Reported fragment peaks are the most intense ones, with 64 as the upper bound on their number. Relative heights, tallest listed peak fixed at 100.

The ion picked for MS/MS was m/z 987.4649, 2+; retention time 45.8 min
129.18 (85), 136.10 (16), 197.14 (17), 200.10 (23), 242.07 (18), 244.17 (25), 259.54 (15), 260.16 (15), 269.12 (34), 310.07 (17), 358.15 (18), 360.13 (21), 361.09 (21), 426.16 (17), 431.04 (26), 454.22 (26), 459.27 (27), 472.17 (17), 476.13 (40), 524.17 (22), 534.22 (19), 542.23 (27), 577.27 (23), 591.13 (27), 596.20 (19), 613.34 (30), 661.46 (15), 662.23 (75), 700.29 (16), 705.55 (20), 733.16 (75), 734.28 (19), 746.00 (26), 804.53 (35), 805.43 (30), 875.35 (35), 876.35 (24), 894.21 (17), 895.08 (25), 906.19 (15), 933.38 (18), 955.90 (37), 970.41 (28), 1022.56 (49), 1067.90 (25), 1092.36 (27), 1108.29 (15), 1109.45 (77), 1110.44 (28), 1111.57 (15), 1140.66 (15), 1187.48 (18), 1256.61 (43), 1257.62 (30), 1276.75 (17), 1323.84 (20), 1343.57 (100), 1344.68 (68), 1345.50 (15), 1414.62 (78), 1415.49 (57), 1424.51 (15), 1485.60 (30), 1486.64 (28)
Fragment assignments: 476.13 (y4) | 591.13 (y5) | 662.23 (y6) | 733.16 (y7) | 875.35 (y9) | 1022.56 (y10) | 1109.45 (y11) | 1256.61 (y12) | 1343.57 (y13) | 1414.62 (y14) | 1485.60 (y15) | 260.16 (b3) | 361.09 (b4) | 242.07 (b3-H2O) | 472.17 (b5-NH3) | 542.23 (b6-H2O) | 613.34 (b7-H2O) | 700.29 (b8-H2O) | 734.28 (y7 M+1) | 876.35 (y9 M+1) | 1110.44 (y11 M+1) | 1257.62 (y12 M+1) | 1344.68 (y13 M+1) | 1415.49 (y14 M+1) | 1486.64 (y15 M+1)
Top candidate: TTGTQAASFSFAAAADNSQK, 99%
PTMs: none | Calculated mass: 1972.9126 Da | Source protein: Nuclear pore complex protein Nup153 (ranbp2.L, A0A8J1MB46) | Location: 1562-1581 | Order not shown by the fragments: T1-G3, N17-K20

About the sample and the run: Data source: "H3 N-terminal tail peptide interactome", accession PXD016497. The biological material was derived from Xenopus laevis. The sample: material: egg extract; extract: biotinylated H3.3 N-terminal tail peptide pull-down, streptavidin beads. The peptides result from digestion with trypsin. The peptide ions were fragmented by HCD; the mass spectrometer was Orbitrap Fusion. Fragment tolerance: 0.5 m/z.